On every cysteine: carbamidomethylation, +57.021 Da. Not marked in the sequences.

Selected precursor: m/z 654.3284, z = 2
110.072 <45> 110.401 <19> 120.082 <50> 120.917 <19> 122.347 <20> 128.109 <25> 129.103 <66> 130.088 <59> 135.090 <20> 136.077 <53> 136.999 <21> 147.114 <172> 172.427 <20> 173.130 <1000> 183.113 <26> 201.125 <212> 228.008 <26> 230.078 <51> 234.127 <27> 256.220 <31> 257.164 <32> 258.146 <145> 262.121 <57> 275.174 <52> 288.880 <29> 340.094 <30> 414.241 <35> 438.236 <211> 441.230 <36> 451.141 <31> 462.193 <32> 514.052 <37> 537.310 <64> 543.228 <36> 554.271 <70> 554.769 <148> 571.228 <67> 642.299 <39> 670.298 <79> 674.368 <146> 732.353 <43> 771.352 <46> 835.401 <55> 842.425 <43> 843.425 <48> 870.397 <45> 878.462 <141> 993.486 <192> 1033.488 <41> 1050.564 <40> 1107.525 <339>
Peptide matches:
1. SINDGFHVYQK, confident, 99%
Elemental formula: C59H86N16O18 | Organism: Homo sapiens
Marked peaks:
mz,ion
147.114,y1
275.174,y2
438.236,y3
537.310,y4
674.368,y5
878.462,y7
993.486,y8
1107.525,y9
554.271,y9^2+
201.125,b2
771.352,b7
1033.488,b9
129.103,y1-18
130.088,y1-17
257.164,y2-18
258.146,y2-17
183.113,b2-18
173.130,a2
230.078,internal ND
441.230,internal GFHV
110.072,immonium H
120.082,immonium F
136.077,immonium Y

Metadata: Sample organism: Homo sapiens. Fragmented by HCD.